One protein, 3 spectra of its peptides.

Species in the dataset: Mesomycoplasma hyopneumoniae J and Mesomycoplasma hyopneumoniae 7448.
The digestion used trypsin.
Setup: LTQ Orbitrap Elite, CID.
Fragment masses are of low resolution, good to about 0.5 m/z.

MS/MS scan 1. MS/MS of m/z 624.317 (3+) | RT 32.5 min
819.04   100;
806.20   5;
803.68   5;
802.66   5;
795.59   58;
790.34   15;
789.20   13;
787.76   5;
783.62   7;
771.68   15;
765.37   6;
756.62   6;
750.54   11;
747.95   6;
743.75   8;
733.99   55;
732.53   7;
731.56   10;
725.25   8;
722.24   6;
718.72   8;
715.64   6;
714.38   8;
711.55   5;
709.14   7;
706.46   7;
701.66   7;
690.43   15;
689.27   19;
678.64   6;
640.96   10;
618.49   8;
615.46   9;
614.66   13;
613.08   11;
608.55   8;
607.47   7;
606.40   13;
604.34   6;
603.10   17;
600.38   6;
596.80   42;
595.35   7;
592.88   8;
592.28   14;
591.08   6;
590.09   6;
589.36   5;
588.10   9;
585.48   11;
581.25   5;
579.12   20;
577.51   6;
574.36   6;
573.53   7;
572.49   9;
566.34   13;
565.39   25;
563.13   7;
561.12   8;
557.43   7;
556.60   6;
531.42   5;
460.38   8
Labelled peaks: y13(2+) = 733.99, y15(2+) = 819.04, y11(2+) or b12-H2O(2+) = 640.96
Candidate peptides:
  SM[Oxidation]GISVNLEHDVIGIDR (confidence 0.98)

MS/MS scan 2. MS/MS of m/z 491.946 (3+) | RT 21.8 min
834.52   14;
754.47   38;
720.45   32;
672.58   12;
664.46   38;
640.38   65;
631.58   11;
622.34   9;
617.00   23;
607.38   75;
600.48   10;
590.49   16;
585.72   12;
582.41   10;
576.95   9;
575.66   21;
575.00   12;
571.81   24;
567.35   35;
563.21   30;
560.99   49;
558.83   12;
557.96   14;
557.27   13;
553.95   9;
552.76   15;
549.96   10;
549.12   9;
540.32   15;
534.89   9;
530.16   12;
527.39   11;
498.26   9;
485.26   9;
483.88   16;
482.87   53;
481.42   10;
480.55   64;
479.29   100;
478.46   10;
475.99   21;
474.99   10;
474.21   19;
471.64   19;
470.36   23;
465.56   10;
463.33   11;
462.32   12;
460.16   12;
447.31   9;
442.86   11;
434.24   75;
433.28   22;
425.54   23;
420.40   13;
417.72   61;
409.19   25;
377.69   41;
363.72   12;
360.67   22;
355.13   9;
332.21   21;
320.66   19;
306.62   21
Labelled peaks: y3 = 332.21, y4 = 479.29, y5 = 607.38, y6 = 720.45, y6(2+) = 360.67, y7 = 834.52, y7(2+) = 417.72, y8(2+) = 474.21, y10(2+) = 567.35, b4 = 470.36, b5 = 527.39, b6 = 640.38, b7 = 754.47, b7(2+) = 377.69, b8(2+) = 434.24, b11(2+) = 600.48, b12(2+) = 664.46, y4-NH3 = 462.32
Candidate peptides:
  IRAEGINLQFGQK (confidence 0.99)

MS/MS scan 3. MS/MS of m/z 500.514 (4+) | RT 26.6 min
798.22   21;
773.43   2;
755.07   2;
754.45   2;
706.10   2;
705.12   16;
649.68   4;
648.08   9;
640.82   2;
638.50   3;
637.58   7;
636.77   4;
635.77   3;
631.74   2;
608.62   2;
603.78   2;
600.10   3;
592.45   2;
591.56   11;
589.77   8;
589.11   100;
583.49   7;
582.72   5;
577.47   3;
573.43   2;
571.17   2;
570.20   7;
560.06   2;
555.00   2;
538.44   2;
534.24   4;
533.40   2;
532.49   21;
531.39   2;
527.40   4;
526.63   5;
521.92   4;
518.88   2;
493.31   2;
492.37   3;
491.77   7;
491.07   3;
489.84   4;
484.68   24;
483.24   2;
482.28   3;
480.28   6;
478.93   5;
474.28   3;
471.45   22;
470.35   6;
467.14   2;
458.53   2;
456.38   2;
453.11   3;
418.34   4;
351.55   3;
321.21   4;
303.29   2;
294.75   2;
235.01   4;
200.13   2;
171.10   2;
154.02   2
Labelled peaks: y11(2+) = 648.08, y13(2+) = 754.45, y14(2+) = 798.22, y14(3+) = 532.49, y16(3+) = 589.11, b2 = 235.01, b7 or y12(2+) = 705.12
Candidate peptides:
  SM[Oxidation]GISVNLEHDVIGIDRK (confidence 0.99)

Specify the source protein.
NADH oxidase (nox, Q4AAP9, Mesomycoplasma hyopneumoniae).

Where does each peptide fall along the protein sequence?
SMGISVNLEHDVIGIDR (68-84), SMGISVNLEHDVIGIDRK (68-85), IRAEGINLQFGQK (201-213).

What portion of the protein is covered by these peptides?
7% (31 of 460 residues).